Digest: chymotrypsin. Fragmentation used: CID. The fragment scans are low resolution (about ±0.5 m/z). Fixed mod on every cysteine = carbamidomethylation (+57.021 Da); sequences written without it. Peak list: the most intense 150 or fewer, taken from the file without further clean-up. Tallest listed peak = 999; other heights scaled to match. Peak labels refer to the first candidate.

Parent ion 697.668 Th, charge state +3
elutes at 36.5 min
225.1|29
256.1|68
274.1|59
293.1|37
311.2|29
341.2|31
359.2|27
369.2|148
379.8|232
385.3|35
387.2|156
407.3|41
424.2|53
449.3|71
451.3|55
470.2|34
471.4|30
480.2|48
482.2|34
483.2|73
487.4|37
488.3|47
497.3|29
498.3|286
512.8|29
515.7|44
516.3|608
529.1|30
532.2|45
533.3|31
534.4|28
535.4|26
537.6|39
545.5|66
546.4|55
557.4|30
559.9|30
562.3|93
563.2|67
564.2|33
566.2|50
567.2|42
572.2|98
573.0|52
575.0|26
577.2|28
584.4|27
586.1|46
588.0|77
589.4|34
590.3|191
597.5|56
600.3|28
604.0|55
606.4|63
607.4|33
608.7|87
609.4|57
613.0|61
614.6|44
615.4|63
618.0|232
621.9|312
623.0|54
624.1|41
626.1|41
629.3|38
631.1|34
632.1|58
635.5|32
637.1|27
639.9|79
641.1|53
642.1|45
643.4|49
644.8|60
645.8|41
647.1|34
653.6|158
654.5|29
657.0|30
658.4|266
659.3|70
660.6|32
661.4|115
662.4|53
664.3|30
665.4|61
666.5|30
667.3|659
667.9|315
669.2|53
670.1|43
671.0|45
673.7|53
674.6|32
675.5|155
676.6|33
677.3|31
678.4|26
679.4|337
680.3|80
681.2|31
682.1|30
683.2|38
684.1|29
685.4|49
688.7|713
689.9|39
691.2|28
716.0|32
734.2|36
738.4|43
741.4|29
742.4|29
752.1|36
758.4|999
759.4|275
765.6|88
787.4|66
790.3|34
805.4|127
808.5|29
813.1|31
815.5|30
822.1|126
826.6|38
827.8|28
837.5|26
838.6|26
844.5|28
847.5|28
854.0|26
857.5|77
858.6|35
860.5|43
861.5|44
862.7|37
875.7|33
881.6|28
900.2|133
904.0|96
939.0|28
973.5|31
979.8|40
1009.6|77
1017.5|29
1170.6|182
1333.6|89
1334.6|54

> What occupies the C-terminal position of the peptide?
That is asparagine (N).

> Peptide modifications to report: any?
Yes. Reportable: oxidation on M8.

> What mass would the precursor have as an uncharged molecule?
Result 2089.982 Da; calc: (m/z − 1.00728) × 3.

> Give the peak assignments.
293.1 y2 +CN, 449.3 y3 +R, 562.3 y4 +L, 661.4 y5 +V, 758.4 y6 +P, 379.8 y6^2+, 857.5 y7 +V, 1017.5 y8 +C, 904.0 y16^2+, 470.2 b6, 387.2 b8^2+ +RM(ox), 844.5 b9 +A, 973.5 b10 +E, 618.0 b12^2+ +TC, 1333.6 b13 +V, 667.3 b13^2+, 765.6 b15^2+ +PV, 822.1 b16^2+ +L, 900.2 b17^2+ +R, 658.4 b13-H2O^2+, 662.4 y5 iso1, 759.4 y6 iso1, 858.6 y7 iso1, 1334.6 b13 iso1

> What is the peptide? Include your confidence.
VGQGGARM(ox)AETCVPVLRCN, probability 0.99

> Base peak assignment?
The peak at m/z 758.4 belongs to y6, i.e. the last 6 residues (PVLRCN), charge 1+.